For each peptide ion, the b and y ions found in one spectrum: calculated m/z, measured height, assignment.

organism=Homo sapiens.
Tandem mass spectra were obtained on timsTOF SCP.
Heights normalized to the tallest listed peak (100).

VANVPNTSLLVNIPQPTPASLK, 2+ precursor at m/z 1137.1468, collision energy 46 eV
384.224 100 b4
481.277 98 b5
515.319 84 y5
696.367 65 b7
713.419 72 y7
783.400 71 b8
896.484 67 b9
938.531 84 y9
1009.568 47 b10
1051.615 63 y10
1165.658 39 y11
1377.810 26 y13
1577.926 8 y15

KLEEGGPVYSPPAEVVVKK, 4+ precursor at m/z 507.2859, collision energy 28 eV
275.208 20 y2
279.150 33 b5²⁺
356.187 62 b7²⁺
371.229 42 b3
374.276 22 y3
435.276 56 y8²⁺
473.345 44 y4
483.803 100 y9²⁺
500.271 31 b4
527.319 60 y10²⁺
557.293 44 b5
572.413 44 y5
608.850 34 y11²⁺
614.314 79 b6
658.385 37 y12²⁺
701.456 37 y6
711.367 20 b7
735.422 30 y14²⁺
772.493 20 y7
810.436 29 b8
869.545 39 y8
966.598 34 y9
973.499 25 b9
1053.630 31 y10
1655.900 3 y16

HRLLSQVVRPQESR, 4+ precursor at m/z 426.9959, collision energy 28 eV
260.671 58 b4²⁺
262.151 44 y2
294.167 66 b2
304.187 61 b5²⁺
308.656 64 y5²⁺
368.217 48 b6²⁺
407.251 41 b3
436.241 70 y7²⁺
485.775 37 y8²⁺
519.252 46 y4
520.335 68 b4
549.804 100 y9²⁺
593.320 38 y10²⁺
607.367 31 b5
616.305 42 y5
649.862 61 y11²⁺
735.426 54 b6

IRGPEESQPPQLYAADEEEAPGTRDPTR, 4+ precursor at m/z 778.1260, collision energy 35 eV
277.158 22 b5²⁺
341.680 39 b6²⁺
373.219 45 y3
385.196 30 b7²⁺
449.225 67 b8²⁺
450.238 23 y8²⁺
497.751 35 b9²⁺
546.278 29 b10²⁺
550.278 50 y10²⁺
553.309 28 b5
610.307 21 b11²⁺
614.799 38 y11²⁺
666.849 40 b12²⁺
679.321 56 y12²⁺
682.352 30 b6
736.834 19 y13²⁺
748.381 34 b13²⁺
769.384 39 b7
772.353 50 y14²⁺
783.899 31 b14²⁺
807.871 90 y15²⁺
819.418 29 b15²⁺
889.403 43 y16²⁺
897.442 100 b8
899.469 26 y8
941.453 41 b17²⁺
945.945 25 y17²⁺
994.495 3 b9
1009.974 22 y18²⁺
1058.501 31 y19²⁺
1107.027 29 y20²⁺
1219.607 17 b11
1332.691 17 b12

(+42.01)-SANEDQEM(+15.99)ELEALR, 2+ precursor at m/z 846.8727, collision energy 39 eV
315.130 77 b3
359.240 55 y3
488.283 100 y4
559.199 69 b5
601.367 30 y5
963.336 76 b8
1249.573 57 y10

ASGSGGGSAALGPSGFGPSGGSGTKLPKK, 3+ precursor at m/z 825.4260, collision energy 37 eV
303.130 65 b4
357.747 75 y6²⁺
417.173 19 b6
474.194 10 b7
485.345 93 y4
561.226 57 b8
613.440 63 y5
632.263 38 b9
680.883 100 y14²⁺
703.301 65 b10
829.947 88 y18²⁺
886.489 60 y19²⁺
922.007 88 y20²⁺
957.526 65 y21²⁺
1029.553 100 y23²⁺
1058.063 46 y24²⁺
1086.574 63 y25²⁺

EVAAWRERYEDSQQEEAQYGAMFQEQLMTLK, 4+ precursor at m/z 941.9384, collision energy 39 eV
361.245 56 y3
492.285 64 y4
569.302 100 y9²⁺
862.470 82 y7
990.529 67 y8
1249.054 54 b21²⁺

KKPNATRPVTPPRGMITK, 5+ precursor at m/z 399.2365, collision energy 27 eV
248.160 48 y2
257.197 28 b2
401.734 70 y7²⁺
450.260 74 y8²⁺
500.784 100 y9²⁺
549.307 43 y5
598.845 88 y11²⁺
644.380 59 b12²⁺
802.460 37 y7
899.513 20 y8